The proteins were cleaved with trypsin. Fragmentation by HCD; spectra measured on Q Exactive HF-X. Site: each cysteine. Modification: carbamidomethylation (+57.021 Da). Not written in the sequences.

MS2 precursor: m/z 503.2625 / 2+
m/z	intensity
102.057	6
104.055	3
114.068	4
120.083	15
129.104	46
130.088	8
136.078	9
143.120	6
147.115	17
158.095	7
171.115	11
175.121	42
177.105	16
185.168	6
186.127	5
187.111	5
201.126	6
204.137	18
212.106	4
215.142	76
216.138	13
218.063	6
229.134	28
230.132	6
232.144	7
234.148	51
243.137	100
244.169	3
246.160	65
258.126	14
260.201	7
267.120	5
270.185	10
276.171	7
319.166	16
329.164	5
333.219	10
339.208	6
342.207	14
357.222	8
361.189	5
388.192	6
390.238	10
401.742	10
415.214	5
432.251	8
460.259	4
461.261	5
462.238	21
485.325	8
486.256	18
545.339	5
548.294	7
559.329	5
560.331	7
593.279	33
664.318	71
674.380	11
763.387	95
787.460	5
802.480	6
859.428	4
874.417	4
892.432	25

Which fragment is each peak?
| m/z | ion |
|---|---|
| 175.12 | y1 +R |
| 246.16 | y2 +A |
| 361.19 | y3 +D |
| 462.24 | y4 +T |
| 593.28 | y5 +M |
| 664.32 | y6 +A |
| 763.39 | y7 +V |
| 892.43 | y8 +E |
| 243.14 | b2 +IE |
| 342.21 | b3 +V |
| 158.10 | y1-NH3 |
| 229.13 | y2-NH3 |
| 874.42 | y8-H2O |
| 215.14 | a2 |
| 143.12 | int. VA-CO |
| 171.12 | int. VA |
| 102.06 | imm E |
| 104.06 | imm M |

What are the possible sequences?
#1 IEVAMTDAR - 99%

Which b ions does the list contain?
b2 and b3.

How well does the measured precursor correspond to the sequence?
Theoretical m/z = 503.2553, thus error = +14.3 ppm.

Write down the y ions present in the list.
y1, y2, y3, y4, y5, y6, y7 and y8.